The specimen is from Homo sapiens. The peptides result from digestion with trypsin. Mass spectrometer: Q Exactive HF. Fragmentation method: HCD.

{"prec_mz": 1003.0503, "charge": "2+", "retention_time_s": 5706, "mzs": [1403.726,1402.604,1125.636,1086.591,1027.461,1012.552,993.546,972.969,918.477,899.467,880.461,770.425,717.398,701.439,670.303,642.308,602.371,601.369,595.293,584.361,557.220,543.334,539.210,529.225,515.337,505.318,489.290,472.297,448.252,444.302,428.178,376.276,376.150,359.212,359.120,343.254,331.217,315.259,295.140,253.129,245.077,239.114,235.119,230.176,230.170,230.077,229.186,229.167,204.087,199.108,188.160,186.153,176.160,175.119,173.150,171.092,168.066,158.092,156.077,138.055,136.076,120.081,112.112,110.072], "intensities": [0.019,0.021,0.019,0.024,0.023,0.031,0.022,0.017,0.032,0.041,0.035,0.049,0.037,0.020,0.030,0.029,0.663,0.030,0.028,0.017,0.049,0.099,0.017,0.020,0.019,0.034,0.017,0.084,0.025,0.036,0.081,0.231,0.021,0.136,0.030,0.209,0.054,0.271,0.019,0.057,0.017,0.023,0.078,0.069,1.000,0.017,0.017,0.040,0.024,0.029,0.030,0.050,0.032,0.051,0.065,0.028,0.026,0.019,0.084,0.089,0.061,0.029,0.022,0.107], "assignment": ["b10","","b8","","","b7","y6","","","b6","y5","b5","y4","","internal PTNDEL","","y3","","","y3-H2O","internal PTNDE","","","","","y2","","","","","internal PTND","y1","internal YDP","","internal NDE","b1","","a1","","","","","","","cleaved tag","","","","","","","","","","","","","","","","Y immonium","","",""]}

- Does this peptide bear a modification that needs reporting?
  Yes, it is modified: a TMT 6/10/11-plex tag on the N-terminus and a TMT 6/10/11-plex tag on K13.

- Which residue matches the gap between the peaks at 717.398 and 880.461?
  Measured gap 163.063 versus residue mass 163.063: a match to tyrosine (Y).

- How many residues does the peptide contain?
  Residue count: 13.

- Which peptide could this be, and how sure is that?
  (+229.16)-IPTNDELLYDPEK(+229.16)
Probability correct: 0.99

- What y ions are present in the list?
  y1, y2, y3, y4, y5 and y6.

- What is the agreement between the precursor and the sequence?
  A theoretical m/z of 1003.0483 puts the error at +2.0 ppm.

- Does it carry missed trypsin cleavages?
  No.

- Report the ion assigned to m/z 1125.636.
  Ion b8 is the peak at m/z 1125.636: the first 8 residues (IPTNDELL), charge 1+.